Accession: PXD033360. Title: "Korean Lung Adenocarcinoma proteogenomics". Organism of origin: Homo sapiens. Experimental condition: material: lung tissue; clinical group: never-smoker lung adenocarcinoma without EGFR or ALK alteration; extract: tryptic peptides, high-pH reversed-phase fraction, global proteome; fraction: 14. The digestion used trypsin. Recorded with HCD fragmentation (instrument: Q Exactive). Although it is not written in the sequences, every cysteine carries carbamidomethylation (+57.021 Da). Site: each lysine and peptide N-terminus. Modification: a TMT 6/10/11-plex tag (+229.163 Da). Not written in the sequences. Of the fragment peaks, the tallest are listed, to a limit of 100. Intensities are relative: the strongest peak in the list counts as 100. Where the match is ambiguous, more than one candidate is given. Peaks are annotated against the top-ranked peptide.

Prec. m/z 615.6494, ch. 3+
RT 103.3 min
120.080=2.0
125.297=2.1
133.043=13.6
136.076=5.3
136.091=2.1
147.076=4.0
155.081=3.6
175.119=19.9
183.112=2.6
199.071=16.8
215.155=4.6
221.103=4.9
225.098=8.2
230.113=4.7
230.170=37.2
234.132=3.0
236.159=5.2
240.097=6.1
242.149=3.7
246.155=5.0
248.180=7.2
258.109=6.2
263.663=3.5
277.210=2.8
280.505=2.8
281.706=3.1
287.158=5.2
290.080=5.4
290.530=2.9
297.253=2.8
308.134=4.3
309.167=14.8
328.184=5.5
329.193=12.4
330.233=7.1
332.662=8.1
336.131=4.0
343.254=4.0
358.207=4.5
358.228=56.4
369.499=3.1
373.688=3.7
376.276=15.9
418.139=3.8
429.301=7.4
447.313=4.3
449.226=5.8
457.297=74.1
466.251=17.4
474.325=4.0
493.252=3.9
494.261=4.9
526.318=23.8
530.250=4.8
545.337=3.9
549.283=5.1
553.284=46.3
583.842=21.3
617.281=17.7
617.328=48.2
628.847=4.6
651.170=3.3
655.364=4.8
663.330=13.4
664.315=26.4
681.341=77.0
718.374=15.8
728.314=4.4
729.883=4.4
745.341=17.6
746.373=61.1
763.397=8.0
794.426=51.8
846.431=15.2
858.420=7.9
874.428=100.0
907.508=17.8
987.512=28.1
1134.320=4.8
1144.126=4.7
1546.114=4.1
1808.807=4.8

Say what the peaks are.
y_1 +R at 175.119, y_2 +A at 246.155, y_4 +HM(ox) at 530.250, y_5 +S at 617.281, y_6 +Q at 745.341, y_7 +I at 858.420, b_1 +Q at 358.228, b_2 +V at 457.297, b_3 +C at 617.328, b_4 +E at 746.373, b_5 +Q at 874.428, b_6 +L at 987.512, y_3-CH4SO at 329.193, y_4-CH4SO at 466.251, y_5-CH4SO at 553.284, y_6-CH4SO at 681.341, y_6-NH3 at 728.314, y_7-CH4SO at 794.426, y_8-CH4SO at 907.508, a_1 at 330.233, a_2 at 429.301, a_4 at 718.374, a_5 at 846.431, internal SH at 225.098, internal EQ-CO at 230.113, internal EQ-H2O at 240.097, internal QL at 242.149, internal EQ at 258.109, internal CE at 290.080, internal CEQ at 418.139, imm. C(cam) at 133.043, cleaved tag at 230.170

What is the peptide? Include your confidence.
  QVCEQLIQSHM(ox)AR (secure, 99%)